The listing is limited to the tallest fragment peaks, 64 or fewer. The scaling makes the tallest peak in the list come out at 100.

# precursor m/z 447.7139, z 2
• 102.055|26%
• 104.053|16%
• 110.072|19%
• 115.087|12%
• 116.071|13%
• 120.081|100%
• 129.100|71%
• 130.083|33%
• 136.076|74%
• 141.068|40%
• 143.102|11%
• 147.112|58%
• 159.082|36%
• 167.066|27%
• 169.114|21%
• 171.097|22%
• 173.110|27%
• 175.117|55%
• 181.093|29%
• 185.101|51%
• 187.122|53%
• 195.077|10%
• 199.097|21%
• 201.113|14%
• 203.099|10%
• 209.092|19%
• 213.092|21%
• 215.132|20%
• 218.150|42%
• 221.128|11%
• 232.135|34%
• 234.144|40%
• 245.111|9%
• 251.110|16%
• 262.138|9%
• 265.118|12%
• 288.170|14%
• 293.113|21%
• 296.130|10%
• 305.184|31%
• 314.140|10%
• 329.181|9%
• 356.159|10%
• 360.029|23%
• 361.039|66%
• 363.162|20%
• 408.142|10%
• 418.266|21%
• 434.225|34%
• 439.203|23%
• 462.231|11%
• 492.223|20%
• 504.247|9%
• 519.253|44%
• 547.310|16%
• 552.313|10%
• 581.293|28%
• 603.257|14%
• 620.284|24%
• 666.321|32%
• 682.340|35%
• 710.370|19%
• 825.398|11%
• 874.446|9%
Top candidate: DPTFSEAK (99%)
Modified residues: none
Chemical formula: C39H59N9O15
Error: +0.2 ppm
Matched intensity: 22%
Bond coverage: 5 of 7
Observed mass: 893.413 Da
Stretches of unproven order: D1-P2, S5-E6
Marked peaks:
• 102.055|26% [Imm-E]
• 104.053|16% [?]
• 110.072|19% [?]
• 115.087|12% [?]
• 116.071|13% [?]
• 120.081|100% [Imm-F]
• 129.100|71% [?]
• 130.083|33% [?]
• 136.076|74% [?]
• 141.068|40% [?]
• 143.102|11% [?]
• 147.112|58% [y1]
• 159.082|36% [?]
• 167.066|27% [?]
• 169.114|21% [?]
• 171.097|22% [?]
• 173.110|27% [?]
• 175.117|55% [?]
• 181.093|29% [?]
• 185.101|51% [?]
• 187.122|53% [?]
• 195.077|10% [b2-H2O]
• 199.097|21% [?]
• 201.113|14% [?]
• 203.099|10% [?]
• 209.092|19% [?]
• 213.092|21% [?]
• 215.132|20% [?]
• 218.150|42% [y2]
• 221.128|11% [?]
• 232.135|34% [?]
• 234.144|40% [?]
• 245.111|9% [?]
• 251.110|16% [?]
• 262.138|9% [?]
• 265.118|12% [?]
• 288.170|14% [?]
• 293.113|21% [?]
• 296.130|10% [?]
• 305.184|31% [?]
• 314.140|10% [?]
• 329.181|9% [y3-H2O]
• 356.159|10% [?]
• 360.029|23% [?]
• 361.039|66% [?]
• 363.162|20% [?]
• 408.142|10% [?]
• 418.266|21% [?]
• 434.225|34% [y4]
• 439.203|23% [prec-NH3++]
• 462.231|11% [?]
• 492.223|20% [?]
• 504.247|9% [?]
• 519.253|44% [?]
• 547.310|16% [?]
• 552.313|10% [?]
• 581.293|28% [y5]
• 603.257|14% [?]
• 620.284|24% [?]
• 666.321|32% [?]
• 682.340|35% [y6]
• 710.370|19% [?]
• 825.398|11% [?]
• 874.446|9% [?]

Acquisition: Sample source (organism): Gallus gallus. Recorded for this sample: strain: specific-pathogen-free White Leghorn; material: spleen; time: 4 days post-infection. The proteins were cleaved with trypsin. Source instrument: Q Exactive.